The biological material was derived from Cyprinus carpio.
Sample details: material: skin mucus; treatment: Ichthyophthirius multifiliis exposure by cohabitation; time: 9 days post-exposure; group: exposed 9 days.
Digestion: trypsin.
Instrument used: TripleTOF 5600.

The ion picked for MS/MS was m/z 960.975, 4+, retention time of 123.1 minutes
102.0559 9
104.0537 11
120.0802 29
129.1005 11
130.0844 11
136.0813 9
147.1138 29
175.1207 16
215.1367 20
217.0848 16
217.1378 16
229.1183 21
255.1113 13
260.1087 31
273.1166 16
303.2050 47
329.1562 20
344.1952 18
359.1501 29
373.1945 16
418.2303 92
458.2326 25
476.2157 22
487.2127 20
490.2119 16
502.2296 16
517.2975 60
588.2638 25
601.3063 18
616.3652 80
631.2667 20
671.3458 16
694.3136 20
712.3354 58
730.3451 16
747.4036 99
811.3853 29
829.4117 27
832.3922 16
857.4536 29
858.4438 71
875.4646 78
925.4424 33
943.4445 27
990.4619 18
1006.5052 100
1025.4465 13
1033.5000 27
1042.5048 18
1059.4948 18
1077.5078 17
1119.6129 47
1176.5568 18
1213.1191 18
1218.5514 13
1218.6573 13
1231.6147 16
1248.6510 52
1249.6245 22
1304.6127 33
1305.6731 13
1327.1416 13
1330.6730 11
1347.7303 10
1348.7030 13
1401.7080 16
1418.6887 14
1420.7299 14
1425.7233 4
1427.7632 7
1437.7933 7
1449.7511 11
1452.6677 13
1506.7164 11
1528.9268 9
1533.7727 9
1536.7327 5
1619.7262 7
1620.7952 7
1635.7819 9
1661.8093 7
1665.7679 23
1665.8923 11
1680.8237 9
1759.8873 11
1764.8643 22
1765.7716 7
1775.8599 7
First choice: GTGGVDTAAVGGVFDISNADRLGFSEVELMQMVVDGVK - 90%
Modified residues: none
Share of listed intensity explained: 60%
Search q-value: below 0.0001
Residues whose order the peaks leave open: G1-G4, V5-D6, F14-D15, I16-V27, E28-L29, G36-V37
Assigned peaks: y9 1006.5052; y7 747.4036; y4 418.2303; y6 616.3652; y8 875.4646; y8-NH3 858.4438; y5 517.2975; b9-H2O 712.3354; y11 1248.6510; y3 303.2050; b12-H2O 925.4424; b15 1304.6127; b10-H2O 811.3853; imm(F) 120.0802; y1 147.1138; y8-H2O 857.4536; b12 943.4445; b10 829.4117; b7 588.2638; int. DI 229.1183; b6 487.2127; b13 1042.5048; b9 730.3451; int. MQMV 490.2119; int. ELMQ 502.2296; b4 273.1166; y11-NH3 1231.6147; b4-H2O 255.1113; y12-NH3 1330.6730; imm(M) 104.0537; y1-H2O 129.1005; y1-NH3 130.0844; y26++ 1449.7511; y28++ 1506.7164; imm(E) 102.0559; y34-H2O++ 1775.8599